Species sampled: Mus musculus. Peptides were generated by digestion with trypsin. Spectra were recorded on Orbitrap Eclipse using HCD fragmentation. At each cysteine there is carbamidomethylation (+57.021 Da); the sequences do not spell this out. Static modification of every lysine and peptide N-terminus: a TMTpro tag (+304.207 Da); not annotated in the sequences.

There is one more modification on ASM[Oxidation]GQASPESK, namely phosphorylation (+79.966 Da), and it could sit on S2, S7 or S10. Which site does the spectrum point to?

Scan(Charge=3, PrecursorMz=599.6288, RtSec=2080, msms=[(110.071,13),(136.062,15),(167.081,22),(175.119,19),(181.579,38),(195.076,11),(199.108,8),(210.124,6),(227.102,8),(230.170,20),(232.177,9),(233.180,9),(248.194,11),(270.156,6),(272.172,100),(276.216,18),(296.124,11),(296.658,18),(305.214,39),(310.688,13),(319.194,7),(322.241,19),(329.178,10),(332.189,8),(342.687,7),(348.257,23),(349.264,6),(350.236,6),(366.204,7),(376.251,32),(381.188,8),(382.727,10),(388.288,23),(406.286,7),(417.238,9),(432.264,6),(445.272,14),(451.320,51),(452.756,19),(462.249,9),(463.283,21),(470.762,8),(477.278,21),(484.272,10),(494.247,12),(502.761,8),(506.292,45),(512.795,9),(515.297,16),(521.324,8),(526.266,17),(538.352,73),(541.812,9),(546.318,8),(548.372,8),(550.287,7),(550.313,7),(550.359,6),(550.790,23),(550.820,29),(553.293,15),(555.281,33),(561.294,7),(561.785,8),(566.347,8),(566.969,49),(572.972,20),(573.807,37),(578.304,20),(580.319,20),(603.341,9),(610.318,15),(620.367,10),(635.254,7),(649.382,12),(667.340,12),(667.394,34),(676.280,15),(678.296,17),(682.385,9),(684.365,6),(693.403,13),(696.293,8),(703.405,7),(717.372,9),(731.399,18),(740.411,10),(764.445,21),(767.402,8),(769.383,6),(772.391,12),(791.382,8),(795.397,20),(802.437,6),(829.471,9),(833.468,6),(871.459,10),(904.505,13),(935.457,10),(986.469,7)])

With the modification on S7 there is a fit to y2 at 538.352, y3 at 667.394 and y4 at 764.445; with it on S10 there is not. The ions b2 at 463.283, b3 at 610.318 and b5 at 795.397 fit S7 and not S2. S7 is the modified position, so the peptide reads ASM[Oxidation]GQAS[Phospho]PESK.

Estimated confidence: 99%
Fragment matches:
- 305.214: cleaved tag
- 348.257: a1
- 376.251: b1
- 382.727: y4²⁺
- 417.238: y5-H3PO4²⁺
- 445.272: b2-H2O
- 451.320: y1
- 452.756: y6-H3PO4²⁺
- 463.283: b2
- 521.324: y2-NH3
- 538.352: y2
- 546.318: b3-CH4SO
- 566.969: precursor-H3PO4³⁺
- 603.341: b4-CH4SO
- 610.318: b3
- 649.382: y3-H2O
- 667.340: b4
- 667.394: y3
- 731.399: b5-CH4SO
- 764.445: y4
- 767.402: a5
- 795.397: b5
- 802.437: b6-CH4SO
- 833.468: y5-H3PO4
- 904.505: y6-H3PO4
- 935.457: b7-H3PO4